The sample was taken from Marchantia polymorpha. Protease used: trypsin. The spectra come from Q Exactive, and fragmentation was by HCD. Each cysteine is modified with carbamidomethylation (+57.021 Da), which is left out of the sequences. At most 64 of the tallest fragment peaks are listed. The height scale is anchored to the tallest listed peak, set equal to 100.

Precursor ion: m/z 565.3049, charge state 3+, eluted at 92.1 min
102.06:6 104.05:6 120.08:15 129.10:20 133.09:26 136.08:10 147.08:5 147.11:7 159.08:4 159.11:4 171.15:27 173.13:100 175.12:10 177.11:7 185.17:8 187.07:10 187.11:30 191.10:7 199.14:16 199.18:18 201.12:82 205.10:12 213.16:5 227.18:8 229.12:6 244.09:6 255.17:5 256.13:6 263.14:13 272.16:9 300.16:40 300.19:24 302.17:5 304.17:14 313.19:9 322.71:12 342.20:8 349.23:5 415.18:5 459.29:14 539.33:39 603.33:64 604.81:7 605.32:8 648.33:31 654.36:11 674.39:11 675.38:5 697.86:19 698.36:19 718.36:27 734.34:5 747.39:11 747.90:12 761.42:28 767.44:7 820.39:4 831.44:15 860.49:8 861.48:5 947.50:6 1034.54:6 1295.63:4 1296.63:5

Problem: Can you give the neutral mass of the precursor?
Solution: Subtract 1.00728 from the m/z and multiply the result by 3: 1692.893 Da.

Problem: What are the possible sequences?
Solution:
1. SLVVSSSSSVSGGTPSKK (confidence 0.99)

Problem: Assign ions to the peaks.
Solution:
mz,ion
173.13,a2
201.12,b2
648.33,y14++
761.42,y8
300.19,b3
129.10,y1-H2O
698.36,y15++ M+1
697.86,y15++
459.29,y4
674.39,y7
747.39,b8
313.19,int. PSK
272.16,y5-NH3++
860.49,y9
147.11,y1
604.81,y13++
256.13,int. GTP
1034.54,y11
1296.63,y14 M+1
1295.63,y14

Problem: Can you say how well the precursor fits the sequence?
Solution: The error is +2.1 ppm, given a calculated m/z of 565.3037.

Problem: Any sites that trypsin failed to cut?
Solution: Yes, 1; the enzyme did not cut after K17.

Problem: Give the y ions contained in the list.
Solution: y1, y4, y7, y8, y9, y11, y13, y14 and y15.